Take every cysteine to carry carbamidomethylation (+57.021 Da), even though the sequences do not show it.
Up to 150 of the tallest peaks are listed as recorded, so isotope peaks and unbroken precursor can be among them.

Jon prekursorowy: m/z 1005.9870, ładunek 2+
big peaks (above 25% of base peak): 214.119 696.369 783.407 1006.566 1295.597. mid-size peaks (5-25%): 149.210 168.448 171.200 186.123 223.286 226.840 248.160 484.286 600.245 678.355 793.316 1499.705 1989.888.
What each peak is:
- a2, 186.123
- b2, 214.119
- y2, 248.160
- y4, 484.286
- int. PDYHS, 600.245
- y6-H2O, 678.355
- y6, 696.369
- y7, 783.407
- y11, 1295.597
- y13, 1499.705
Putative IDs:
* VNLGQGFPDYHSPDHVTK (90%)
Modifications: none
Explained intensity: 69%
Cleavages seen: 7 of 17
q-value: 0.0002
Source protein: Kynurenine--oxoglutarate transaminase 3 isoform X1 (LOC113494548, A0A7E5VKD2)
Neutral mass: 2009.959 Da
Stretches of unproven order: V1-N2, L3-Q5, G6-F7, P8-H11, P13-D14, H15-V16, T17-K18

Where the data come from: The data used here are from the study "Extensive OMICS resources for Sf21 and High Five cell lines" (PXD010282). The study's record names Spodoptera frugiperda and Trichoplusia ni. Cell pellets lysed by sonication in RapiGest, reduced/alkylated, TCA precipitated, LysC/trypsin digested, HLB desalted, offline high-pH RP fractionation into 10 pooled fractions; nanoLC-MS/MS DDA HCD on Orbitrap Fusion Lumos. Conditions of this sample: strain: High Five; material: cells; extract: tryptic peptides, high pH reversed-phase prefractionated; method: MaxQuant Andromeda peak list, HCD FTMS. The proteins had been digested by trypsin. Note that fragments of known charge are reported as if singly charged.